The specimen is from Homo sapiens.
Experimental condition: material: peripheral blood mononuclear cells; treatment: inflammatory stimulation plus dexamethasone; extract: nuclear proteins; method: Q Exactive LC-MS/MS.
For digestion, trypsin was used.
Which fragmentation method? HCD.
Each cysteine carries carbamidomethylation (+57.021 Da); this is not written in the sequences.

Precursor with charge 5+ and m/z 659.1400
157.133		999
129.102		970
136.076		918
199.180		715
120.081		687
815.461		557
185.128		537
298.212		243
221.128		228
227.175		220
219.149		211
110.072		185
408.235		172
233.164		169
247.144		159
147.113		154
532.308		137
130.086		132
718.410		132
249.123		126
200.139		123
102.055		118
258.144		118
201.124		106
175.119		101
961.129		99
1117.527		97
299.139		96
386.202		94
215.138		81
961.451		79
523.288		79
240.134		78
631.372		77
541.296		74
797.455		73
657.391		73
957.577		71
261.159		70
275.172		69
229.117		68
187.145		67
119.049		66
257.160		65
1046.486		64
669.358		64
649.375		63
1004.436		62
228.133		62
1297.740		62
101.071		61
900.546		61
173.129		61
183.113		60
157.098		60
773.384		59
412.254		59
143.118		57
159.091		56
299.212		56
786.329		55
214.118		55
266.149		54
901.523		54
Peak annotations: y1+ +K = 147.113 | y2+ +Q = 275.172 | y4+ +KE = 532.308 | y5+ +V = 631.372 | y6+ +S = 718.410 | y7+ +P = 815.461 | y7++ = 408.235 | b2+ +AI = 185.128 | b3+ +L = 298.212 | y1-H2O+ = 129.102 | y1-NH3+ = 130.086 | y2-H2O+ = 257.160 | y2-NH3+ = 258.144 | y3-H2O+ = 386.202 | y7-H2O+ = 797.455 | a2+ = 157.133 | IL-CO internal = 199.180 | AK internal = 200.139 | LD-CO internal = 201.124 | IL internal = 227.175 | LD internal = 229.117 | LF-CO internal = 233.164 | LF internal = 261.159 | PSVK internal = 412.254 | PSVKE internal = 541.296 | PSVKEQ internal = 669.358 | imm. Q = 101.071 | imm. E = 102.055 | imm. F = 120.081 | imm. Y = 136.076
Best hit: AILILDNDGDRLFAKYYDDTYPSVKEQK selected as M+1, probability 90%
Chemical formula: C149H228N36O48; Calculated mass: 3289.6507 Da; Matched intensity: 73%; Bond coverage: 8 of 27; Protein: Coatomer subunit zeta-1 (COPZ1, P61923); Protein positions: 15-42